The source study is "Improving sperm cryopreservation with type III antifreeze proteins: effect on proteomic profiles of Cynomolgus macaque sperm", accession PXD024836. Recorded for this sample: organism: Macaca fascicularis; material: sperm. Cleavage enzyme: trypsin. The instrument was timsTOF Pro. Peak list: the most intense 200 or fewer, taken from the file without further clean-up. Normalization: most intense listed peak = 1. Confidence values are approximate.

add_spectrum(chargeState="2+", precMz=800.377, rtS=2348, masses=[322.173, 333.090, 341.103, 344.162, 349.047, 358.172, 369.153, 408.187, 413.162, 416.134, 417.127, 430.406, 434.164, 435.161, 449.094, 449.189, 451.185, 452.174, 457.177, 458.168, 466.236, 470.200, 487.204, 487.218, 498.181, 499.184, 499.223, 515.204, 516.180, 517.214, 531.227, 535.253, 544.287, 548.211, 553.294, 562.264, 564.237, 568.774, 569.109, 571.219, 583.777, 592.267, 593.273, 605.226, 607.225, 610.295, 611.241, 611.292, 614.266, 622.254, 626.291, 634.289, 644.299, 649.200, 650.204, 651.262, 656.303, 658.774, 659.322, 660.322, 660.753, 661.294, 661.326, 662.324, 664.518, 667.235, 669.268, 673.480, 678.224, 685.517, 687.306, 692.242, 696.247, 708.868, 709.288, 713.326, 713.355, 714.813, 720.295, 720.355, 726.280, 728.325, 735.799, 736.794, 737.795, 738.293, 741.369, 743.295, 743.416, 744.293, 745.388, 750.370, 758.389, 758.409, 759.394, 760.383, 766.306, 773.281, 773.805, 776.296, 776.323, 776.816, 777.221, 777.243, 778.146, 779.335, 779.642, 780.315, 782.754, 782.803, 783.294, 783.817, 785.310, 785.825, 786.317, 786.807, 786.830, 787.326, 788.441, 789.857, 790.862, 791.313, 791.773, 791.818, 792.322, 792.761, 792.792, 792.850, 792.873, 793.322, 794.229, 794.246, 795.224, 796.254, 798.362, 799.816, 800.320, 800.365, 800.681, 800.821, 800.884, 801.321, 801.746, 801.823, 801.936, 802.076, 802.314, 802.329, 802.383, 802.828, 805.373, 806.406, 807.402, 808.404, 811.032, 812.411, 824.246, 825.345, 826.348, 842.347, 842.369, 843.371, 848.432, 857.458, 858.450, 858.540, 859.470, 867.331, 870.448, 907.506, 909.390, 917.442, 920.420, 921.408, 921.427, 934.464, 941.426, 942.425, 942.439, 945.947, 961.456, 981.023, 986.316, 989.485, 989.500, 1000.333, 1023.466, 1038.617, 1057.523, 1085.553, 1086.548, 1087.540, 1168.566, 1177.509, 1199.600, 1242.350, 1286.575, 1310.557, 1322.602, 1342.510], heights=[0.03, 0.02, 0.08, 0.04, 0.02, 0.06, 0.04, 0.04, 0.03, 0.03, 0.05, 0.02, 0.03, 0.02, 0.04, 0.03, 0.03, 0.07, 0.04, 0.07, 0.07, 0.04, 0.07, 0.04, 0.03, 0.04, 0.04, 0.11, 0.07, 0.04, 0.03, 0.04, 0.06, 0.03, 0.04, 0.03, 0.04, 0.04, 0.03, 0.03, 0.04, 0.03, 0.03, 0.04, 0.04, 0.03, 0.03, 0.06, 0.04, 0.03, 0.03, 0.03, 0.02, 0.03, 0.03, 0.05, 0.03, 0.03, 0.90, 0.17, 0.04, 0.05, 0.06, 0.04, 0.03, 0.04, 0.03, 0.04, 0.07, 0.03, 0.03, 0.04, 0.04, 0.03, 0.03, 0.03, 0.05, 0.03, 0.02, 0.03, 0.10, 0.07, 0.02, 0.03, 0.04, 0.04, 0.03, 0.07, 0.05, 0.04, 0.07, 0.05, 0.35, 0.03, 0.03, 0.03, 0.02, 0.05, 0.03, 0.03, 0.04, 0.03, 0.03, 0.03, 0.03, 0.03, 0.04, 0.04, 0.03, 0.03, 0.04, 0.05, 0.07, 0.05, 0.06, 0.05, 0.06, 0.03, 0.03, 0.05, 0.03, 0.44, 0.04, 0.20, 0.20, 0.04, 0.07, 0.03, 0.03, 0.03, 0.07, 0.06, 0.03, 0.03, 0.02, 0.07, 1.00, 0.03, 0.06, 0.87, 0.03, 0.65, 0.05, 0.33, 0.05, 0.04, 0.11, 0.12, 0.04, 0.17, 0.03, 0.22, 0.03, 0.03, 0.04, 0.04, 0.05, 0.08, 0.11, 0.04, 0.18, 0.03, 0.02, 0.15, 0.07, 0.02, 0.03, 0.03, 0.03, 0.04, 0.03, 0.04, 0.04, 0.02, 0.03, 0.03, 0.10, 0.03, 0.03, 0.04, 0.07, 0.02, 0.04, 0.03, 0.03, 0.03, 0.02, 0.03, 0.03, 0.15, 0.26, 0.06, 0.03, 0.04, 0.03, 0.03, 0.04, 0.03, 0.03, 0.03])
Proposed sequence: GVEDNPMVVPLC(cam)NR, 0.90
Modified residues: carbamidomethylation on C12
Formula: C66H110N20O22S2
Monoisotopic mass: 1598.7545 Da
Bonds covered: 7 of 13
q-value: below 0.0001
What each peak is: y3 449.189 | int(DNPM) 458.168 | b5-NH3 498.181 | b5 515.204 | y4 562.264 | y5 659.322 | y5 M+1 660.322 | y5 M+2 661.326 | y5 M+3 662.324 | y12-H2O²⁺ 713.326 | y6-NH3 741.369 | b7 743.295 | b7 M+1 744.293 | y6 758.389 | y6 M+1 759.394 | b8 842.369 | b8 M+1 843.371 | y7 857.458 | b9 941.426 | b9 M+1 942.425 | y9 1085.553 | y10 1199.600